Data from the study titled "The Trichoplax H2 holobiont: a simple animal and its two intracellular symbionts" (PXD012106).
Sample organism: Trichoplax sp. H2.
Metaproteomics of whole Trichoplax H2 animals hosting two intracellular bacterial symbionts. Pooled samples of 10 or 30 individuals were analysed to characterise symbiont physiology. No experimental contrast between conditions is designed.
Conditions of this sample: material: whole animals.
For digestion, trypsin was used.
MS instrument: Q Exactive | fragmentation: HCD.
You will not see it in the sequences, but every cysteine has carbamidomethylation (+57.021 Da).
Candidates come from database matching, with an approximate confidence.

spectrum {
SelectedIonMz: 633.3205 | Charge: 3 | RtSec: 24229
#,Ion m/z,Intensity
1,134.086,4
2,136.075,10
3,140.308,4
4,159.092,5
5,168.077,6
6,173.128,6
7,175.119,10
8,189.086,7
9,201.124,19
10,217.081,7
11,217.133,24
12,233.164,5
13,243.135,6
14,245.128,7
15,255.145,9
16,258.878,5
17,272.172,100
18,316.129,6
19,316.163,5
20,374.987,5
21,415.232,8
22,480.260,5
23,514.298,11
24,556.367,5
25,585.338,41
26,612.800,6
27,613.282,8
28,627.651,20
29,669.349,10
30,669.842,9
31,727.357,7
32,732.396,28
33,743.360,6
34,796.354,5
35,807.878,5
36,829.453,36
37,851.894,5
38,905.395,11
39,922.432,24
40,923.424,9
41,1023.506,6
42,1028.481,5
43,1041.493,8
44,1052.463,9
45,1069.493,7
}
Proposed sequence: QGFIDLPEFPFALEPR with a sodium ion in place of a proton (+21.982 Da); the site is not settled [good]
Protein: Hcy-binding domain-containing protein (TRIADDRAFT_63716, B3RR62) | Precursor neutral mass: 1896.940 Da
Annotation:
y1 +R	175.119
y2 +P	272.172
y4 +LE	514.298
y5 +A	585.338
y6 +F	732.396
y7 +P	829.453
y7++	415.232
y10++ +PE[+21.9819]F	612.800
y11++ +L	669.349
b8	922.432
b9 +F	1069.493
y2-NH3	255.145
y8-NH3++	480.260
b2-H2O	168.077
b3-NH3	316.129
b8-NH3	905.395
b9-NH3	1052.463
a9	1041.493
prec-NH3+++	627.651
internal FP-CO	217.133
internal LE	243.135
internal FP	245.128
internal PFA	316.163